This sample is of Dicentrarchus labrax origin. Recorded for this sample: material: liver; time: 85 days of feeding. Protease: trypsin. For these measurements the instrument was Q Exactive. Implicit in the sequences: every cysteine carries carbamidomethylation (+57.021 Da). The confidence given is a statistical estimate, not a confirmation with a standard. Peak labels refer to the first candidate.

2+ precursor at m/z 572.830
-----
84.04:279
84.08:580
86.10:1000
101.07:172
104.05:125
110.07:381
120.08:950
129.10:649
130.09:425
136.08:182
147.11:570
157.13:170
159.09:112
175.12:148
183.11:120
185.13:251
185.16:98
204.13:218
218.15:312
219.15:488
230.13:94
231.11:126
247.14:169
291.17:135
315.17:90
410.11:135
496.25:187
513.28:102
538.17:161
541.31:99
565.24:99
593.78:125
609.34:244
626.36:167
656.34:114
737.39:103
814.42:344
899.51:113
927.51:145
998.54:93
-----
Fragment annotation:
* 147.11 = y1 +K
* 218.15 = y2 +A
* 513.28 = b4
* 626.36 = b5 +L
* 814.42 = b7 +MG
* 927.51 = b8 +L
* 998.54 = b9 +A
* 129.10 = y1-H2O
* 130.09 = y1-NH3
* 496.25 = b4-NH3
* 609.34 = b5-NH3
* 899.51 = a8
* 84.04 = immonium Q-NH3
* 84.08 = immonium K-NH3
* 86.10 = immonium L/I
* 101.07 = immonium Q
* 104.05 = immonium M
Top hit: RDQLLMGLAK
Conf.: 99%
Other contenders: nothing close
Formula: C49H89N15O14S
Monoisotopic mass: 1143.6434 Da
Matched intensity: 55%
Bond coverage: 5 of 9
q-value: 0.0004
Organism: Dicentrarchus labrax
Observed mass: 1143.645 Da
Order not shown by the fragments: R1-L4, M6-G7